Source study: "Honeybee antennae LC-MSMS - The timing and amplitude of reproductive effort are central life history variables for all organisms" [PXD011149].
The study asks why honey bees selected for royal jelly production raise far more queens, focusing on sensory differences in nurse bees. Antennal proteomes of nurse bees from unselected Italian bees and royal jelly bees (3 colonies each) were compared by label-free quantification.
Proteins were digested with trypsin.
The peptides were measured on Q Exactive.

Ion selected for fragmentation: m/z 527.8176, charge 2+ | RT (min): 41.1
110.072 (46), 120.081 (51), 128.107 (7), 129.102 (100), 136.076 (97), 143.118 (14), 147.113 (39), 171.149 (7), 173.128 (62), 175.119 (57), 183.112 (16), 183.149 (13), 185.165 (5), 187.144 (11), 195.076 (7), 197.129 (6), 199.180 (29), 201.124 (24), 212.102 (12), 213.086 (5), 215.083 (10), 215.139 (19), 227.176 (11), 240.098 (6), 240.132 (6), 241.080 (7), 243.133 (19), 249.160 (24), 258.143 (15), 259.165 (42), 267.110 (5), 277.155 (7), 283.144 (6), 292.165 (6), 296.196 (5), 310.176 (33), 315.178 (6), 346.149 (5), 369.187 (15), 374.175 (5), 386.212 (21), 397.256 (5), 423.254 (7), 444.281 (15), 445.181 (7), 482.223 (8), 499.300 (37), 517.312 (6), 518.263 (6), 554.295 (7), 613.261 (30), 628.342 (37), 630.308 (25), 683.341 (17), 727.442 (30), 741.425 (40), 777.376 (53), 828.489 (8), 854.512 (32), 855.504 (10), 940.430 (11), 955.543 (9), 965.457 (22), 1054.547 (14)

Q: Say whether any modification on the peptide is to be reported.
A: No, none.

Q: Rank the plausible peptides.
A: VTLLEIPNR - 0.99

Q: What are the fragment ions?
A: a2 = 173.128, y1 = 175.119, b2-H2O = 183.112, b2 = 201.124, b3-H2O = 296.196, y3-NH3 = 369.187, y3 = 386.212, y4 = 499.300, y5 = 628.342, y6 = 741.425, y7 = 854.512

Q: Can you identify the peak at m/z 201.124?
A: m/z 201.124: b2, the first 2 residues (VT), charge 1+.